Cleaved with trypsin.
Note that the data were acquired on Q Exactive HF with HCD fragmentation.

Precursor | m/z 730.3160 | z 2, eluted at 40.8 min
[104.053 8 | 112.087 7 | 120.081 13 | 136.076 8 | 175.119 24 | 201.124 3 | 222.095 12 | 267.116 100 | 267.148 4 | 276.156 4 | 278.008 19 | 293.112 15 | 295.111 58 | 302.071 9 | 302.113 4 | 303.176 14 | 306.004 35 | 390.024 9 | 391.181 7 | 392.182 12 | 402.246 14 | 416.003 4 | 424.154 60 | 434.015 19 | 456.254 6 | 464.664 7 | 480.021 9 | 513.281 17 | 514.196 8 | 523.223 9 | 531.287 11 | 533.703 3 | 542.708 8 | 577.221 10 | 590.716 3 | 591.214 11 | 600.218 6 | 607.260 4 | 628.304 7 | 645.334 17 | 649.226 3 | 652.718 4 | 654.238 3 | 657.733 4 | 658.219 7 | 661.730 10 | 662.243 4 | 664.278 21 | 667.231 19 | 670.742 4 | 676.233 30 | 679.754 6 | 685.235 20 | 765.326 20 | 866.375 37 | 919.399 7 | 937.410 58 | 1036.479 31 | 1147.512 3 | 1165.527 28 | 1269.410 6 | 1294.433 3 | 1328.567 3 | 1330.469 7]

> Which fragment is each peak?
104.053 immonium M, 136.076 immonium Y, 267.116 a2, 276.156 y2, 293.112 internal-YE, 295.111 b2, 391.181 y3, 392.182 internal-YEV, 424.154 b3, 523.223 b4, 607.260 y5, 664.278 y6, 765.326 y7, 866.375 y8, 919.399 y9-H2O, 937.410 y9, 1036.479 y10, 1147.512 y11-H2O, 1165.527 y11

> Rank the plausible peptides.
MYEVATTGSEDEK
Est. probability: 0.99

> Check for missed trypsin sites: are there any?
The peptide contains none.

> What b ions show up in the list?
b2, b3 and b4.

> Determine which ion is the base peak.
At m/z 267.116 the ion is a2, which denotes the first 2 residues (MY), charge 1+, minus CO.